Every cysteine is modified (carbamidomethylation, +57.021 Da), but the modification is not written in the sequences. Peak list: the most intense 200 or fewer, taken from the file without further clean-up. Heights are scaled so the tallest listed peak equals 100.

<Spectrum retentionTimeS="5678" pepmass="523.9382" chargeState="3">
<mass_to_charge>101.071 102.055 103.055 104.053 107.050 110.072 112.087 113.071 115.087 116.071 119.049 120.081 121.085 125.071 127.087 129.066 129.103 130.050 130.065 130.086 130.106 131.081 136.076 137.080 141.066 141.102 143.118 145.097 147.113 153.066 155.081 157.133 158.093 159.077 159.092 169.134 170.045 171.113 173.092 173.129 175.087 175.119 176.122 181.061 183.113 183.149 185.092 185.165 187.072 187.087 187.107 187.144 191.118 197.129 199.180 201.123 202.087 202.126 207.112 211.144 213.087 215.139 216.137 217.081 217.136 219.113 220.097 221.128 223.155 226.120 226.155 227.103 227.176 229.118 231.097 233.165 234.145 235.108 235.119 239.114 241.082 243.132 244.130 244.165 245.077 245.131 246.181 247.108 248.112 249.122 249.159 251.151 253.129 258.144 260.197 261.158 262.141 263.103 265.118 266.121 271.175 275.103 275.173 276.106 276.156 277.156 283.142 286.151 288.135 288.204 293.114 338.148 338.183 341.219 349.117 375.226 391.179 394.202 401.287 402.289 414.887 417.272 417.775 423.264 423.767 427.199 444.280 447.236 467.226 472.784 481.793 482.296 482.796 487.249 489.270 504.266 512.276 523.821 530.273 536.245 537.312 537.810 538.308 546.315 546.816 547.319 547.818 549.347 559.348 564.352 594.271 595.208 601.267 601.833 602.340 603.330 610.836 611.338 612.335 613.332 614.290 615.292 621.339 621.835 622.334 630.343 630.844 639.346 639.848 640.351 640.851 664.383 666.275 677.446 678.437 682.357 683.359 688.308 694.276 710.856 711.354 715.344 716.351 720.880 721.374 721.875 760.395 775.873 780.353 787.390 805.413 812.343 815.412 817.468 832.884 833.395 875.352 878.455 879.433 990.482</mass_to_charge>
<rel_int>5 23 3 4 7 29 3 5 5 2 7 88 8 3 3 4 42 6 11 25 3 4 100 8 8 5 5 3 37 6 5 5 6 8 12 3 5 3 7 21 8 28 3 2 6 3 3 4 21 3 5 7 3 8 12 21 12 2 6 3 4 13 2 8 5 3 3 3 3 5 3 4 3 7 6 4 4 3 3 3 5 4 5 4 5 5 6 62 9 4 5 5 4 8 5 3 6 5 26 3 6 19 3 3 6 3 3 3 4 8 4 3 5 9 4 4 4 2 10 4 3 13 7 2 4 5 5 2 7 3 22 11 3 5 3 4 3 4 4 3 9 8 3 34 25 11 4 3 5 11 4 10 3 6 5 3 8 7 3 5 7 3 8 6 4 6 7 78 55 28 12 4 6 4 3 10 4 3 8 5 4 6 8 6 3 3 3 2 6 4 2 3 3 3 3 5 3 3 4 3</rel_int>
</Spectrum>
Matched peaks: 175.119 is y1+ +R, 288.204 is y2+ +I, 401.287 is y3+ +I, 564.352 is y4+ +Y, 417.272 is y6++ +RL, 481.793 is y7++ +E, 546.315 is y8++ +E, 610.836 is y9++ +E, 639.346 is y10++ +G, 720.880 is y11++ +Y, 293.114 is b2+ +EY, 158.093 is y1-NH3+, 271.175 is y2-NH3+, 472.784 is y7-H2O++, 537.312 is y8-H2O++, 601.833 is y9-H2O++, 630.343 is y10-H2O++, 275.103 is b2-H2O+, 875.352 is b7-H2O+, 102.055 is a1+, 265.118 is a2+, 112.087 is immonium R-NH3, 136.076 is immonium Y, 137.080 is immonium Y 13C, 176.122 is y1+ 13C, 266.121 is a2+ 13C, 276.106 is b2-H2O+ 13C, 402.289 is y3+ 13C, 417.775 is y6++ 13C, 482.296 is y7++ 13C, 482.796 is y7++ 13C2, 537.810 is y8-H2O++ 13C, 538.308 is y8-H2O++ 13C2, 546.816 is y8++ 13C, 547.319 is y8++ 13C2, 547.818 is y8++ 13C3, 602.340 is y9-H2O++ 13C, 611.338 is y9++ 13C, 630.844 is y10-H2O++ 13C, 639.848 is y10++ 13C, 640.351 is y10++ 13C2, 640.851 is y10++ 13C3
Candidates:
1) EYGEEERLYIIR (0.99)
Modifications: none | Molecular formula: C70H108N18O23 | Precursor error: +5.9 ppm | Explained intensity: 38% | Residues the ladder does not order: R7-L8

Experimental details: Taxonomy: Homo sapiens. The sample: method: Q Exactive, LC-MS/MS. The digestion used trypsin. The fragmentation method was HCD.